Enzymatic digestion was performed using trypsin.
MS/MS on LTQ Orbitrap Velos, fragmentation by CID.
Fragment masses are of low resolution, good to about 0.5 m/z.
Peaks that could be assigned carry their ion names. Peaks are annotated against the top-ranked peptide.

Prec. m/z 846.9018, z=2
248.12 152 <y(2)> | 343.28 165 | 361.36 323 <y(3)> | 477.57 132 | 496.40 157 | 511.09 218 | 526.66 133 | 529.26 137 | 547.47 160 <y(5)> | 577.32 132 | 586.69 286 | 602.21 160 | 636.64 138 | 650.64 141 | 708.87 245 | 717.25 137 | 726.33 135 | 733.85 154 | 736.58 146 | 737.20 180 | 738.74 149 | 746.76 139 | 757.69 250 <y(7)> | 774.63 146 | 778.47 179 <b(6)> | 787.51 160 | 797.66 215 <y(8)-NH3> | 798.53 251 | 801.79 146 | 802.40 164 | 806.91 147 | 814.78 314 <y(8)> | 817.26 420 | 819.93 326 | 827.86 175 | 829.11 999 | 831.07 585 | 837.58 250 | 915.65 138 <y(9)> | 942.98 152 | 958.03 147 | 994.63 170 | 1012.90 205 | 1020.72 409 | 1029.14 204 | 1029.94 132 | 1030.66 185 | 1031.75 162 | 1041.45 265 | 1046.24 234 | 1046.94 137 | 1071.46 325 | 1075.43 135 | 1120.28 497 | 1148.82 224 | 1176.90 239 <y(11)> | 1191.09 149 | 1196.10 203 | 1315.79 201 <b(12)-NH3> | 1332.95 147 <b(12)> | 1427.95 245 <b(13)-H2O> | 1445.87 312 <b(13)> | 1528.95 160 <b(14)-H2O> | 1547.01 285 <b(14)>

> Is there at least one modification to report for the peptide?
Negative.

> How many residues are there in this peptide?
15 residues in total.

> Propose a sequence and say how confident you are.
EEEEFNTGPLSVLTQ (confidence 99%)

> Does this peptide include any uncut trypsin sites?
Count: 0.